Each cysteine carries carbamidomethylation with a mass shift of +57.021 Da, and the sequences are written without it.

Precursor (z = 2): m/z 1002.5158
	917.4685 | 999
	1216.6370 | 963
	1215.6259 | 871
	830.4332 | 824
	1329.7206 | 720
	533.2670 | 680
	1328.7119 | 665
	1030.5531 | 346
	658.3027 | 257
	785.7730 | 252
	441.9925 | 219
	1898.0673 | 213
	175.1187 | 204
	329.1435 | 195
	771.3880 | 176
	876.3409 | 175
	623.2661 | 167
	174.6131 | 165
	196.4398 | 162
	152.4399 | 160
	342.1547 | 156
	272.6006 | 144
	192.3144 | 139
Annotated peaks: 175.1187 -> y1 +R | 533.2670 -> y5 | 830.4332 -> y8 +PVT | 917.4685 -> y9 +S | 1030.5531 -> y10 +L | 1215.6259 -> y12 +GQ | 1328.7119 -> y13 +L | 329.1435 -> b4-H2O | 658.3027 -> b7-H2O | 771.3880 -> b8-H2O | 1216.6370 -> y12+i | 1329.7206 -> y13+i
Proposed sequence: TSSADTILGQLSPVTPSSSR
Posterior probability: 0.90
Other possibilities: nothing close
Formula: C83H142N24O33
Calculated monoisotopic mass: 2003.0171 Da
Bond coverage: 7 of 19
From protein: Uncharacterized LOC115588455 (LOC115588455, A0A671TVD5)
Organism: Sparus aurata

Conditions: Species: Sparus aurata. Experimental condition: material: skin mucus; treatment: hypoxia. The protease used was trypsin. Instrument | Q Exactive.